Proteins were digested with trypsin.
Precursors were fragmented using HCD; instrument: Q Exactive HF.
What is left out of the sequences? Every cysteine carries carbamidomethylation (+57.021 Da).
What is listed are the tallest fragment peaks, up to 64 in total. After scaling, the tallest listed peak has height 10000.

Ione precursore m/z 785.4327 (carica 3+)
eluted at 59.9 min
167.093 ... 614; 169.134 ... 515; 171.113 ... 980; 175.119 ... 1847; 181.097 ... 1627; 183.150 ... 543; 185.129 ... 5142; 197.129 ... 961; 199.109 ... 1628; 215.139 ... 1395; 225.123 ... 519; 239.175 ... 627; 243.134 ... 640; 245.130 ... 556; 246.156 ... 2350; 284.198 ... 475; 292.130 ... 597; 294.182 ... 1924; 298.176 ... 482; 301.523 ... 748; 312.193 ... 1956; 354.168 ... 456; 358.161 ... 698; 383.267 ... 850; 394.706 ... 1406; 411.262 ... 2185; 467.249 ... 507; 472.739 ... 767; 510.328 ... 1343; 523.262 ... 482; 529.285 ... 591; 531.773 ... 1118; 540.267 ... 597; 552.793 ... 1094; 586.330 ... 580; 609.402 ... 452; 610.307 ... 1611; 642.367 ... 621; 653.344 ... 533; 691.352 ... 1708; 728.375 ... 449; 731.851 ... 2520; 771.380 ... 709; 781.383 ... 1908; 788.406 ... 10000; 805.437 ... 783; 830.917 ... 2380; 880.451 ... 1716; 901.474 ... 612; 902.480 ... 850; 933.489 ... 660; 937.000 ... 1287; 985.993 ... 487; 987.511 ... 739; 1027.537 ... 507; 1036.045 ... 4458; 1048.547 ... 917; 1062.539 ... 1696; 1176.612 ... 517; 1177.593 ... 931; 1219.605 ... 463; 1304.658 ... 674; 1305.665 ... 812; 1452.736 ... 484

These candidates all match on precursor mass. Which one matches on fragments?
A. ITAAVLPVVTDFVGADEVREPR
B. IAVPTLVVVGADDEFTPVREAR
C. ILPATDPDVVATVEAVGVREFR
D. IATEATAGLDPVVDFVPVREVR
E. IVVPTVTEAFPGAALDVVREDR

IAVPTLVVVGADDEFTPVREAR, choice B.

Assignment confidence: secure, 99%
Interpreted peaks: 175.12: y1; 246.16: y2; 552.79: y9++; 1219.61: y10; 610.31: y10++; 731.85: y13++; 781.38: y14++; 830.92: y15++; 880.45: y16++; 937.00: y17++; 987.51: y18++; 1036.05: y19++; 185.13: b2; 284.20: b3; 1027.54: y19-NH3++; 294.18: internal-PTL-H2O; 298.18: internal-VPT; 312.19: internal-PTL; 411.26: internal-VPTL; 510.33: internal-PTLVV; 609.40: internal-PTLVVV